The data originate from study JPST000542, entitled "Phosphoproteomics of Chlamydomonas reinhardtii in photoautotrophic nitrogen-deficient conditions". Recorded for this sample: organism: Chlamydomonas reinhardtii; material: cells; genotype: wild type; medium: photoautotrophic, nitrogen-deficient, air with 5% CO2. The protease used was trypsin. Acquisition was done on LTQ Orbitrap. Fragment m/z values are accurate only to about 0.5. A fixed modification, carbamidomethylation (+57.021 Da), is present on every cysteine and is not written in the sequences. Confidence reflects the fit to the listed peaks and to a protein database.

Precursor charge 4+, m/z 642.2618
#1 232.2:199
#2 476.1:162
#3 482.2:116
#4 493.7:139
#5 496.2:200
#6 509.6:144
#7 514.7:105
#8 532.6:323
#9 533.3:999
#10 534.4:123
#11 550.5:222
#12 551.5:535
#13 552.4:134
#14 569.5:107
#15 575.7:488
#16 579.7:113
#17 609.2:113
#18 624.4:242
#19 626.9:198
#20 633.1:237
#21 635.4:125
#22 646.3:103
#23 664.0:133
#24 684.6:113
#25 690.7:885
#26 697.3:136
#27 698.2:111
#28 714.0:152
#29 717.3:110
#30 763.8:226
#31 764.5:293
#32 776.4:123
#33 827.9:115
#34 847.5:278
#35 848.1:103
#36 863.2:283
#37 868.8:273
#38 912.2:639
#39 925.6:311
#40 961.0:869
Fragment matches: y2 +GR 232.2 | y4 +ED 476.1 | y5 +G 533.3 | y6 +I 646.3 | y7 +A 717.3 | y10²⁺ +DRL 551.5 | y11²⁺ +D 609.2 | y12²⁺ +Y 690.7 | y13²⁺ +F 763.8 | y14²⁺ +S[+79.9663] 847.5 | y17³⁺ +DS[+79.9663]L 697.3 | b14²⁺ 868.8 | b15²⁺ +L 925.6 | b16²⁺ +A 961.0 | b11-H3PO4²⁺ 626.9 | b12-H3PO4²⁺ 684.6 | b16-H3PO4²⁺ 912.2 | y5 iso1 534.4
Shortlist:
* DGHAPDS[+79.9663]LS[+79.9663]FYDDRLAIGEDGR [98%]
Chemical formula: C102H154N30O44P2; Monoisotopic mass: 2565.0210 Da; Precursor error: -1.1 ppm; Intensity explained: 61%; Bonds covered: 12 of 21; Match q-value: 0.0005